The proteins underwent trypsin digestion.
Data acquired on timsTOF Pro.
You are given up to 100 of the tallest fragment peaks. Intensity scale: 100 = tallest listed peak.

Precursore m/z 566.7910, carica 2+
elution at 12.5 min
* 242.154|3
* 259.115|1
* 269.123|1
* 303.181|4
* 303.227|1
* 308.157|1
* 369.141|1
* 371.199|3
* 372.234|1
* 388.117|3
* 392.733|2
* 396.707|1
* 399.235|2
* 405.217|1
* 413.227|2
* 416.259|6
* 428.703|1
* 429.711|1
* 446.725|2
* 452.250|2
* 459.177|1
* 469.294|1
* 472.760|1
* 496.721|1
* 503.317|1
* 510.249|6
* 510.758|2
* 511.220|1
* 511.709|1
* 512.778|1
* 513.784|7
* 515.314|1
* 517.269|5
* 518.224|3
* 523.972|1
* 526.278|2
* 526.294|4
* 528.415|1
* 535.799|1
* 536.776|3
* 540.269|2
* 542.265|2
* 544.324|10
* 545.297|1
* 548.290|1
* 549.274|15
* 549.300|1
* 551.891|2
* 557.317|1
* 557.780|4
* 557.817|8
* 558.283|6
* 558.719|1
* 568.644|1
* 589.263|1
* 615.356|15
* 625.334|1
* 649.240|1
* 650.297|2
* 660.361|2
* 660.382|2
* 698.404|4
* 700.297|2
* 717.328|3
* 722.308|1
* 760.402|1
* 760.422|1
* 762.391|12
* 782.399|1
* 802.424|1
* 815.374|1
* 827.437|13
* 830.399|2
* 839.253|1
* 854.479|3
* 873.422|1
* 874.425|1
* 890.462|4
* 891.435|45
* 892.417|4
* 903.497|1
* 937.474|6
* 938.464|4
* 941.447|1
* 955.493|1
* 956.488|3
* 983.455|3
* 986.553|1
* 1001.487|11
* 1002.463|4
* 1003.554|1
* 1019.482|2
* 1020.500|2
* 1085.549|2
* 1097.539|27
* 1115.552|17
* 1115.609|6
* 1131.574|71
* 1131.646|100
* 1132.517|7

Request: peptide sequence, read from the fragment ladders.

Precursor at m/z 566.7910 and 2+, hence neutral mass 1131.567 Da.

Starting from water plus a proton (19.018), the y series reads from the C-terminus:
y2 303.181: +284.163 = tentatively Q + R, order unknown
y3 416.259: +113.078 = L/I
y4 544.324: +128.065 = Q
y5 615.356: +71.032 = A
y6 762.391: +147.035 = M(+15.99)
y7 891.435: +129.044 = E
y8 1019.482: +128.047 = Q
Delta (MH+ - last y): 113.09 = L/I

b-ion series, N-terminus onward, starting at 1.007 (a proton):
b2 242.154: +241.147 = tentatively L/I + Q, order unknown
b3 371.199: +129.045 = E
b4 518.224: +147.025 = M(+15.99)
b5 589.263: +71.039 = A
b6 717.328: +128.065 = Q
b7 830.399: +113.071 = L/I
Step from the final b ion to the whole peptide (MH+ - H2O): 284.17 = tentatively Q + R, order unknown

Result: LQEM(ox)AQL[284.163 Da], incomplete where a mass is shown. I and L are not distinguished.

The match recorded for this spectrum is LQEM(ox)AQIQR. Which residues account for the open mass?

284.163 = QR (calculated 284.160)
The whole peptide comes to 1131.571 Da, against 1131.567 measured.

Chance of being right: 99%
Assigned peaks: 242.15: b2, 303.18: y2, 371.20: b3, 399.24: y3-NH3, 416.26: y3, 510.25: y8++, 518.22: b4, 544.32: y4, 557.78: p-H2O++, 558.28: p-NH3++, 589.26: b5, 615.36: y5, 700.30: b6-NH3, 717.33: b6, 762.39: y6, 827.44: y7-CH4SO, 830.40: b7, 873.42: y7-H2O, 874.43: y7-NH3, 891.44: y7, 941.45: b8-NH3, 955.49: y8-CH4SO, 1001.49: y8-H2O, 1002.46: y8-NH3, 1019.48: y8